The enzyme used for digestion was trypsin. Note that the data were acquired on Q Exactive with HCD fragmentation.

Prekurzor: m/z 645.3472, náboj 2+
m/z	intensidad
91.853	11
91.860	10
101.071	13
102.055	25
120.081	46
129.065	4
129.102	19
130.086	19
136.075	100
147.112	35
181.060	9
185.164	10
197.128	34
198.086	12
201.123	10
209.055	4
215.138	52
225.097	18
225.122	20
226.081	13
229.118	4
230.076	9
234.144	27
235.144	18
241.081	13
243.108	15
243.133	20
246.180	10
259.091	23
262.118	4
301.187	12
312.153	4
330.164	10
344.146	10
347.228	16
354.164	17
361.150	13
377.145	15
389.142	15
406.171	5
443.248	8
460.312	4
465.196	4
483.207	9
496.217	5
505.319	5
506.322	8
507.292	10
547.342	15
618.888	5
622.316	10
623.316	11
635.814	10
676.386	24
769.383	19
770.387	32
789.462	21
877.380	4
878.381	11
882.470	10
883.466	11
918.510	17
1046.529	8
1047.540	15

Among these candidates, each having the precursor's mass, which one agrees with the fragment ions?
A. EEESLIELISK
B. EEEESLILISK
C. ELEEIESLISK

C, peptide ELEEIESLISK.

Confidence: 90%
Annotation: a1 102.055, y1-H2O 129.102, y1-NH3 130.086, y1 147.112, a2 215.138, b2-H2O 225.122, y2 234.144, b2 243.133, int(IES-H2O) 312.153, int(IES) 330.164, y3 347.228, b3-H2O 354.164, int(IESL) 443.248, y4 460.312, b4-H2O 483.207, y5 547.342, y6 676.386, y7 789.462, y8 918.510
Probable co-eluting peptide: QNYLFDNFVK, 2+, precursor 644.32. Ions: b2 243.108, y2 246.180, b3 406.171, y4 507.292, y5 622.316, y6 769.383, y7 882.470